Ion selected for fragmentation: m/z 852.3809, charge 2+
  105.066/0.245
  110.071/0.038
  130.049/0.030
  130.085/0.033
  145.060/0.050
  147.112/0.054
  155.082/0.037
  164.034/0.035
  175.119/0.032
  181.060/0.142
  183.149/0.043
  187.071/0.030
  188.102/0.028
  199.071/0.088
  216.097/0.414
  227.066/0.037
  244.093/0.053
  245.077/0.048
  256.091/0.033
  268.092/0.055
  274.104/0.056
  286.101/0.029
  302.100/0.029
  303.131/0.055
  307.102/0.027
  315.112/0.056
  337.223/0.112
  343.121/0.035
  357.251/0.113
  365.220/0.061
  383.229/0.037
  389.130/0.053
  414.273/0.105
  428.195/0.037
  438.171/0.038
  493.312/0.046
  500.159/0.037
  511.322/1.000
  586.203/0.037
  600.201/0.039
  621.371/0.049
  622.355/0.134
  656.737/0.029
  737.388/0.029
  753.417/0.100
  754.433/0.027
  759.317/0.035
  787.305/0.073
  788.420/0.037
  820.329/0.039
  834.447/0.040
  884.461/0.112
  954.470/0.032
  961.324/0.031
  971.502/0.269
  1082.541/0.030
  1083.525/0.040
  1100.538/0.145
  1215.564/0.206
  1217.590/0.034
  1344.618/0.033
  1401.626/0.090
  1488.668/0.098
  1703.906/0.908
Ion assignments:
m/z 130.085: y1-17
m/z 145.060: internal-SG
m/z 147.112: y1
m/z 155.082: internal-PG
m/z 187.071: internal-GE
m/z 188.102: a2
m/z 199.071: b2-17
m/z 216.097: b2
m/z 227.066: internal-ED-18
m/z 245.077: internal-ED
m/z 256.091: internal-SGE-18
m/z 274.104: internal-SGE
m/z 286.101: b3-17
m/z 302.100: internal-GED
m/z 303.131: b3
m/z 343.121: b4-17
m/z 357.251: y3
m/z 365.220: internal-PGPI
m/z 389.130: internal-SGED
m/z 414.273: y4
m/z 511.322: y5
m/z 586.203: b6-18
m/z 622.355: y6-17
m/z 753.417: y7
m/z 884.461: y8
m/z 954.470: y9-17
m/z 971.502: y9
m/z 1082.541: y10-18
m/z 1083.525: y10-17
m/z 1100.538: y10
m/z 1215.564: y11
m/z 1344.618: y12
m/z 1401.626: y13
m/z 1488.668: y14
Shortlist:
* SQSGEDESMNQPGPIK	0.99
Modifications: none
Molecular formula: C68H110N20O29S
Share of listed intensity explained: 60%
Cleavages seen: 12 of 15
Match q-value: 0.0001
Neutral mass: 1702.747 Da

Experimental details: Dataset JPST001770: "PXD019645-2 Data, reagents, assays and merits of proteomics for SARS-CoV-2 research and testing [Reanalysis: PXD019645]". Cleaved with trypsin. Acquisition instrument: Orbitrap Fusion Lumos.